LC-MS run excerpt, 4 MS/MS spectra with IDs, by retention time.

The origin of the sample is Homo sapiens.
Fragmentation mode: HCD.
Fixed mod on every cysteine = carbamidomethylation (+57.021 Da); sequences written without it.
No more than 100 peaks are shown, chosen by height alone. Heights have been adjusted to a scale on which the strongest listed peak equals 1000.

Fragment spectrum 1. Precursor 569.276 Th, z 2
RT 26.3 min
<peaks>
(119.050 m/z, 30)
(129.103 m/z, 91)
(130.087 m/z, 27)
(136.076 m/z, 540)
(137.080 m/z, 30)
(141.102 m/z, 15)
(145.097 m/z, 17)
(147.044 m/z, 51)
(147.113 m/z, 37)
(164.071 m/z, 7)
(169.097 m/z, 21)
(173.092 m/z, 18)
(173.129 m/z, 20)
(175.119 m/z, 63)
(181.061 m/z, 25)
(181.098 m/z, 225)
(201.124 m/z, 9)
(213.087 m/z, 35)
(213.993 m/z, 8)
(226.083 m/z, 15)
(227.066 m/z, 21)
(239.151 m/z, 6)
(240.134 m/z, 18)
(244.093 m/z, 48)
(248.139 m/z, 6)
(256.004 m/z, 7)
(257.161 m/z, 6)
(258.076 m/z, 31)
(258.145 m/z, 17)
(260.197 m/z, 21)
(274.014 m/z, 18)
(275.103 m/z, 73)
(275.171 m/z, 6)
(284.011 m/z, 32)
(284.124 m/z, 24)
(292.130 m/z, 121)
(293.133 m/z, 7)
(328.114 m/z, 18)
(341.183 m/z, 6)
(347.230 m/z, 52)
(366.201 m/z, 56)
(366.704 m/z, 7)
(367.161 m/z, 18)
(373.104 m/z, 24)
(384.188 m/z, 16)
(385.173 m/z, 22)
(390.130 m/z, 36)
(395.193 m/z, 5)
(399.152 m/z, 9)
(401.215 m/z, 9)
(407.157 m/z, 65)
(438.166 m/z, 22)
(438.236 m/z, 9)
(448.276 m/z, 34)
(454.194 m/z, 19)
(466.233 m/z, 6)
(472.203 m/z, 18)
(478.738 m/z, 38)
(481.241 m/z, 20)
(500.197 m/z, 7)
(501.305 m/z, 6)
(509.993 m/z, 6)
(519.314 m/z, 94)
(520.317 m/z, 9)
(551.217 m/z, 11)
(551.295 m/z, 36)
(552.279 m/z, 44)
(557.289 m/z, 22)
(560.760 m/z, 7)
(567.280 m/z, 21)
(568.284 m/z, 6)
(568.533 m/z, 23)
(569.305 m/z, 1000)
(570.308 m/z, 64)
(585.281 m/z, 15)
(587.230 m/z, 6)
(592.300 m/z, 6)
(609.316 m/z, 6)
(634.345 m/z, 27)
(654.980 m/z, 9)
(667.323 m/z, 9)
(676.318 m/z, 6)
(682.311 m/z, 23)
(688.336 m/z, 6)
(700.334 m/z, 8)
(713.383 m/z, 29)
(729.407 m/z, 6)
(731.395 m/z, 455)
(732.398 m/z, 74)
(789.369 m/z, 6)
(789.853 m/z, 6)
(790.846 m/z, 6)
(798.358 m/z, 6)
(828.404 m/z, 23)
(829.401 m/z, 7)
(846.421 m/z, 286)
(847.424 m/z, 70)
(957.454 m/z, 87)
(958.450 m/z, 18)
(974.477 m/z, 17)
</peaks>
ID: YQDPDATSLK
Confidence: firm
Neutral mass: 1136.537 Da; Order taken from the database: none
Peaks accounted for: 147.11 y1, 260.20 y2, 347.23 y3, 448.28 y4, 519.31 y5, 634.35 y6, 731.40 y7, 366.20 y7²⁺, 846.42 y8, 974.48 y9, 292.13 b2, 407.16 b3, 129.10 y1-H2O, 130.09 y1-NH3, 501.31 y5-H2O, 713.38 y7-H2O, 828.40 y8-H2O, 957.45 y9-NH3, 478.74 y9-H2O²⁺, 275.10 b2-NH3, 390.13 b3-NH3, 560.76 prec-NH3²⁺, 145.10 internal AT-CO, 173.09 internal AT, 173.13 internal SL-CO, 201.12 internal SL, 213.09 internal DP, 244.09 internal QD, 284.12 internal PDA, 328.11 internal DPD, 385.17 internal PDAT, 399.15 internal DPDA, 472.20 internal PDATS, 136.08 imm. Y, 137.08 imm. Y iso1, 293.13 b2 iso1, 366.70 y7²⁺ iso1, 520.32 y5 iso1, 732.40 y7 iso1, 829.40 y8-H2O iso1, 847.42 y8 iso1, 958.45 y9-NH3 iso1

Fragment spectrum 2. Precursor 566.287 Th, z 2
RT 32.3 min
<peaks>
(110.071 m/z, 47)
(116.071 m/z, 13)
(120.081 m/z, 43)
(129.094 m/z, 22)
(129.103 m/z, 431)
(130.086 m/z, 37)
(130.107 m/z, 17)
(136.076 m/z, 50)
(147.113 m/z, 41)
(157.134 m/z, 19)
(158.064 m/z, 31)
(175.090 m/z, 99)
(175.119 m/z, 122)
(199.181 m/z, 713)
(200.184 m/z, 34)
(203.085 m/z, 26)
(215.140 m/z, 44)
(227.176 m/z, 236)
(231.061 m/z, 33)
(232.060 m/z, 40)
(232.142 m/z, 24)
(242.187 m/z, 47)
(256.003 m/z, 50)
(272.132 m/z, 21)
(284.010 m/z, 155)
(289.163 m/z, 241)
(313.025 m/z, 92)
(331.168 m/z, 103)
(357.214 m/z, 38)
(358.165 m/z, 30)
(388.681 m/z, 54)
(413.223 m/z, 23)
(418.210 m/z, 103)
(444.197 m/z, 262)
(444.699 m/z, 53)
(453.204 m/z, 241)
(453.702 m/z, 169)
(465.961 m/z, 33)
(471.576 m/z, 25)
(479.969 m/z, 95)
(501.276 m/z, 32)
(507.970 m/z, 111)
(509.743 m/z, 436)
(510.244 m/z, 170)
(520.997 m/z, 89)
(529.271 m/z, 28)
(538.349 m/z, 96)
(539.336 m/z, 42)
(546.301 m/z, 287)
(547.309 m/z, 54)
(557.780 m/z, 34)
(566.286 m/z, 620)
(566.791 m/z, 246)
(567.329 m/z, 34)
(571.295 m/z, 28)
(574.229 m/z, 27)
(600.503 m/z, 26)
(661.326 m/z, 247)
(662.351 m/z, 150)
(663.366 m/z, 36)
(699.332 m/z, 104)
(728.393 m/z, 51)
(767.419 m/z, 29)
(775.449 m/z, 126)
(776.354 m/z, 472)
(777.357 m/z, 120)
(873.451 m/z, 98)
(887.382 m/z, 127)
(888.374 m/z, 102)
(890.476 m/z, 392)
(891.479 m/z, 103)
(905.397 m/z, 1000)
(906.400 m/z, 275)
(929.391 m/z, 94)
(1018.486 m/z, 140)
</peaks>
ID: LLEDDKENR
Confidence: firm
Neutral mass: 1130.559 Da; Order taken from the database: none
Peaks accounted for: 175.12 y1, 289.16 y2, 418.21 y3, 546.30 y4, 661.33 y5, 331.17 y5²⁺, 776.35 y6, 388.68 y6²⁺, 905.40 y7, 453.20 y7²⁺, 1018.49 y8, 509.74 y8²⁺, 227.18 b2, 272.13 y2-NH3, 529.27 y4-NH3, 887.38 y7-H2O, 888.37 y7-NH3, 444.20 y7-H2O²⁺, 199.18 a2, 557.78 prec-NH3²⁺, 566.29 prec²⁺, 231.06 internal DD, 358.17 internal LED, 200.18 a2 iso1, 444.70 y7-H2O²⁺ iso1, 453.70 y7²⁺ iso1, 510.24 y8²⁺ iso1, 547.31 y4 iso1, 566.79 prec²⁺ iso1, 777.36 y6 iso1, 906.40 y7 iso1

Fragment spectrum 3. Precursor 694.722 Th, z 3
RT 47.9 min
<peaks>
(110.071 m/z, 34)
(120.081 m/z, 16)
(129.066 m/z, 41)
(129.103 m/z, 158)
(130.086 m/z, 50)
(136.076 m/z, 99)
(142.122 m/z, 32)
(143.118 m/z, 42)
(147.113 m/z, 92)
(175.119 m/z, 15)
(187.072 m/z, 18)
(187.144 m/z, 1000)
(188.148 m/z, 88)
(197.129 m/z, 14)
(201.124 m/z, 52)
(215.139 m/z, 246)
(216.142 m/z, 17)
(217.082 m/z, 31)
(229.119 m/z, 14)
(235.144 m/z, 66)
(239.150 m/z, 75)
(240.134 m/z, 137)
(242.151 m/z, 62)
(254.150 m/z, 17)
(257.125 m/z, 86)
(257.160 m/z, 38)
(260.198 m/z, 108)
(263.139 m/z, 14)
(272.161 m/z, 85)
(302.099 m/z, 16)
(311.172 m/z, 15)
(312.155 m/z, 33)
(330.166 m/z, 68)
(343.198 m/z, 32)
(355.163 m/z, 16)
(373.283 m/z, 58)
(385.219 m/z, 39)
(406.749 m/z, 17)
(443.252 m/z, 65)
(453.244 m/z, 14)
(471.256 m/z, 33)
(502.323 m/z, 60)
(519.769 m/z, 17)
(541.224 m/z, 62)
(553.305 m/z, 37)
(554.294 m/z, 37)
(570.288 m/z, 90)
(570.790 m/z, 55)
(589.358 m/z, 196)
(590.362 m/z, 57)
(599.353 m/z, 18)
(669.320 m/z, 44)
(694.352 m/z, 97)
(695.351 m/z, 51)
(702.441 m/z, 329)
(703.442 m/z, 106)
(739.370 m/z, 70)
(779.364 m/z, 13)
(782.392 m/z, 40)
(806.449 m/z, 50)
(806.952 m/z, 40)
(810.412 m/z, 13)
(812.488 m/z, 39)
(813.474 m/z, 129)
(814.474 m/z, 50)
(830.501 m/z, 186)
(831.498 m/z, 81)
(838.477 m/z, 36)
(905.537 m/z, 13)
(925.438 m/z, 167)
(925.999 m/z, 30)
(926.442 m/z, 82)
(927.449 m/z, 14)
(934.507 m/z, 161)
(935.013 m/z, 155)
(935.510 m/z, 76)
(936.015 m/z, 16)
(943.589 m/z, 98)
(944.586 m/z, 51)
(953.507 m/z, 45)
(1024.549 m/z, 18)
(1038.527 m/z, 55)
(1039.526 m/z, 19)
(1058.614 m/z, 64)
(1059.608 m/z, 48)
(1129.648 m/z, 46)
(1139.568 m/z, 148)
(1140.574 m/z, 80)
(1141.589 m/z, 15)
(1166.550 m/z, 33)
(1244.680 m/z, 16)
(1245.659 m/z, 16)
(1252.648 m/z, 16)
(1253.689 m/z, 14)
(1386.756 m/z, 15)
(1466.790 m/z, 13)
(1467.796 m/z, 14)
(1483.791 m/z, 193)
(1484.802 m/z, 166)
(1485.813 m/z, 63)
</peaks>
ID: TLGAQKPAADADLQLSEILK
Confidence: firm
Neutral mass: 2081.144 Da; Order taken from the database: T1-L2
Peaks accounted for: 147.11 y1, 260.20 y2, 373.28 y3, 187.14 y3²⁺, 502.32 y4, 589.36 y5, 702.44 y6, 830.50 y7, 943.59 y8, 1058.61 y9, 1129.65 y10, 1244.68 y11, 1386.76 y13, 1483.79 y14, 806.45 y15²⁺, 934.51 y18²⁺, 215.14 b2, 272.16 b3, 343.20 b4, 471.26 b5, 599.35 b6, 838.48 b9, 953.51 b10, 1024.55 b11, 1139.57 b12, 570.29 b12²⁺, 1252.65 b13, 129.10 y1-H2O, 130.09 y1-NH3, 812.49 y7-H2O, 813.47 y7-NH3, 406.75 y7-H2O²⁺, 1466.79 y14-NH3, 926.00 y18-NH3²⁺, 197.13 b2-H2O, 254.15 b3-H2O, 453.24 b5-H2O, 129.07 internal GA, 187.07 internal AD, 201.12 internal LS, 217.08 internal SE, 229.12 internal DL, 240.13 internal PAA, 242.15 internal LQ, 257.13 internal GAQ, 257.16 internal QK, 302.10 internal DAD, 312.16 internal LSE-H2O, 330.17 internal LSE, 355.16 internal PAAD, 385.22 internal GAQK, 443.25 internal LSEI, 541.22 internal PAADAD, 216.14 b2 iso1, 570.79 b12²⁺ iso1, 590.36 y5 iso1, 703.44 y6 iso1, 806.95 y15²⁺ iso1, 814.47 y7-NH3 iso1, 831.50 y7 iso1, 935.01 y18²⁺ iso1, 935.51 y18²⁺ iso2, 936.02 y18²⁺ iso3, 944.59 y8 iso1, 1059.61 y9 iso1, 1140.57 b12 iso1, 1467.80 y14-NH3 iso1, 1484.80 y14 iso1, 1485.81 y14 iso2

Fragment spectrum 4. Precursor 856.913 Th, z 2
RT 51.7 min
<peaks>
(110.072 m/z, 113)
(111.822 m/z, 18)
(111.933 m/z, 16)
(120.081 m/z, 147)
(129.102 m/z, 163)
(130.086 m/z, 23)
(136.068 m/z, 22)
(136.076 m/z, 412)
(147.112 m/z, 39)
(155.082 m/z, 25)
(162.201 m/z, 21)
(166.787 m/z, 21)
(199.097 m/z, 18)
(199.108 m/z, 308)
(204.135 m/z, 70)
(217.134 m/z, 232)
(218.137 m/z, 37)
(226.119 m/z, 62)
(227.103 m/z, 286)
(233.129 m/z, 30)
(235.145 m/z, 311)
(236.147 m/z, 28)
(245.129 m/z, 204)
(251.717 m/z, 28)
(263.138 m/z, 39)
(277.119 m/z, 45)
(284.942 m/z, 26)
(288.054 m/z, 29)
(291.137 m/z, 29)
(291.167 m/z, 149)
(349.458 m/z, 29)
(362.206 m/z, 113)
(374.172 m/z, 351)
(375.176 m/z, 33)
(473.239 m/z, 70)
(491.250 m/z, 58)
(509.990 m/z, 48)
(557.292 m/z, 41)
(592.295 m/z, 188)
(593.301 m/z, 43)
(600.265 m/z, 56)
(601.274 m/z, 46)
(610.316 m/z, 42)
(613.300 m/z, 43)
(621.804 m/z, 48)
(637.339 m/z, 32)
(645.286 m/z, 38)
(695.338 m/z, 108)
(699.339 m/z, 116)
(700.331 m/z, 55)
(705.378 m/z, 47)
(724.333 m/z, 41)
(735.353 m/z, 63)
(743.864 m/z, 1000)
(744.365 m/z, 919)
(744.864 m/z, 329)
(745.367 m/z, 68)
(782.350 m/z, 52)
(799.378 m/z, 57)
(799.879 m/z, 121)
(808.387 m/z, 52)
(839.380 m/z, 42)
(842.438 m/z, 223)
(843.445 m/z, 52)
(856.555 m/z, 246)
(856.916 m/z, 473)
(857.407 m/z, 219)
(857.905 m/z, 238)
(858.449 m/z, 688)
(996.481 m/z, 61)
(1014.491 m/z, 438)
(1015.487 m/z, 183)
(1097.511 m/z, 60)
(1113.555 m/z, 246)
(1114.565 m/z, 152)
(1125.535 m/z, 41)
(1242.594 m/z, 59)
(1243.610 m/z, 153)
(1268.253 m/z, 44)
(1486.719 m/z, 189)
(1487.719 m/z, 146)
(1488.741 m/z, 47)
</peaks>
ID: PEPFEVGDHLTEASGK
Confidence: firm
Neutral mass: 1711.811 Da; Order taken from the database: G7-D8
Peaks accounted for: 147.11 y1, 204.14 y2, 291.17 y3, 362.21 y4, 491.25 y5, 592.30 y6, 705.38 y7, 842.44 y8, 1014.49 y10, 1113.56 y11, 1242.59 y12, 621.80 y12²⁺, 695.34 y13²⁺, 1486.72 y14, 743.86 y14²⁺, 808.39 y15²⁺, 227.10 b2, 600.27 b5, 699.34 b6, 129.10 y1-H2O, 130.09 y1-NH3, 473.24 y5-H2O, 996.48 y10-H2O, 735.35 y14-NH3²⁺, 799.38 y15-H2O²⁺, 799.88 y15-NH3²⁺, 199.11 a2, 856.92 prec²⁺, 217.13 internal PF-CO, 245.13 internal PF, 277.12 internal FE, 374.17 internal EPF, 645.29 internal PFEVGD, 110.07 imm. H, 120.08 imm. F, 218.14 internal PF-CO iso1, 375.18 internal EPF iso1, 593.30 y6 iso1, 601.27 b5 iso1, 744.37 y14²⁺ iso1, 744.86 y14²⁺ iso2, 745.37 y14²⁺ iso3, 843.45 y8 iso1, 1015.49 y10 iso1, 1114.57 y11 iso1, 1487.72 y14 iso1